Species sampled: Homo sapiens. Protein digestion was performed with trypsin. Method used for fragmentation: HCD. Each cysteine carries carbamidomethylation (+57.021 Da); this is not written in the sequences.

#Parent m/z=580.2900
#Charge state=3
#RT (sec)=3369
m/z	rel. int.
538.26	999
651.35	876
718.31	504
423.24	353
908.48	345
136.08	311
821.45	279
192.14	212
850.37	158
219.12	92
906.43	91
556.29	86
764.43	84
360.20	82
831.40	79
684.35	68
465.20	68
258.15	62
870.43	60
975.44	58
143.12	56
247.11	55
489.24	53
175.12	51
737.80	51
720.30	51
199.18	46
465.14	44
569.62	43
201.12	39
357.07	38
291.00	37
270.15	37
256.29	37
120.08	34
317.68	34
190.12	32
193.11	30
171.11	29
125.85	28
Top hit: M[+15.9949]VIENDLSGLIDFTR
Posterior probability: 0.90
Formula: C75H123N19O26S; Calculated monoisotopic mass: 1737.8607 Da; Intensity explained: 73%; Bonds covered: 11 of 14; Protein match: Disabled homolog 2-interacting protein (DAB2IP, Q5VWQ8); Protein positions: 685-699; Organism: Homo sapiens; Precursor neutral mass: 1737.848 Da
Peak labels:
  120.08 Imm-F
  143.12 int(GL-28)
  171.11 int(GL)
  175.12 y_1
  201.12 int(LS)
  219.12 a_2
  247.11 b_2
  258.15 int(LSG)
  360.20 b_3
  423.24 y_3
  489.24 b_4
  538.26 y_4
  651.35 y_5
  718.31 b_6
  764.43 y_6
  821.45 y_7
  831.40 b_7
  908.48 y_8
  975.44 b_9